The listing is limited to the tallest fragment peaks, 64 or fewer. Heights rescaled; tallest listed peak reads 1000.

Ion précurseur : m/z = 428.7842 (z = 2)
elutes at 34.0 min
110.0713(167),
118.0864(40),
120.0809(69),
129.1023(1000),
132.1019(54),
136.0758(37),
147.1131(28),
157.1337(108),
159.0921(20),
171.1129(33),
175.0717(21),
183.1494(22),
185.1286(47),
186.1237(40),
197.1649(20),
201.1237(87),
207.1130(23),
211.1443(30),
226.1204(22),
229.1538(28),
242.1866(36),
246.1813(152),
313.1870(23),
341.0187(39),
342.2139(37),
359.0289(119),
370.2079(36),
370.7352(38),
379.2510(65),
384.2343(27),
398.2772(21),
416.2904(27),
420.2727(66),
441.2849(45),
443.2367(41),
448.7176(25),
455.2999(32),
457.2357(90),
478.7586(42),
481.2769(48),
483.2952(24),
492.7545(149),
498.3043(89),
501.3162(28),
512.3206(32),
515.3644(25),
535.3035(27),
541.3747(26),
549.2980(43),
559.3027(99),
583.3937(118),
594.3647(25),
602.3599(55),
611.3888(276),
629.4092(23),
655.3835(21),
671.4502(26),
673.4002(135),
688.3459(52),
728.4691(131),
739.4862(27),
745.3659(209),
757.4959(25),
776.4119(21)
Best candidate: KGGVVGIKV
Conf.: 99%
Mods: none | Chemical formula: C39H73N11O10 | Protein match: Fructose-bisphosphate aldolase A (ALDOA, P04075) | Residues: 101-109 | Protein's organism: Homo sapiens | Observed mass: 855.554 Da
Fragment ions: 118.0864 is y(1) | 246.1813 is y(2) | 416.2904 is y(4) | 515.3644 is y(5) | 671.4502 is y(7) | 728.4691 is y(8) | 186.1237 is b(2) | 342.2139 is b(4) | 441.2849 is b(5) | 498.3043 is b(6) | 611.3888 is b(7) | 739.4862 is b(8) | 229.1538 is y(2)-NH3 | 398.2772 is y(4)-H2O | 226.1204 is b(3)-NH3 | 481.2769 is b(6)-NH3 | 594.3647 is b(7)-NH3 | 583.3937 is a(7) | 420.2727 is p-NH3^2+ | 313.1870 is internal GGVV

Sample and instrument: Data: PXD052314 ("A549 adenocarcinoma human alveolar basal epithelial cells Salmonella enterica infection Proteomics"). The study covers Escherichia coli and Homo sapiens. Sample conditions: strain: A549; material: cells. Measurement was carried out with no protease digestion. Fragmentation by HCD; spectra measured on Orbitrap Exploris 480.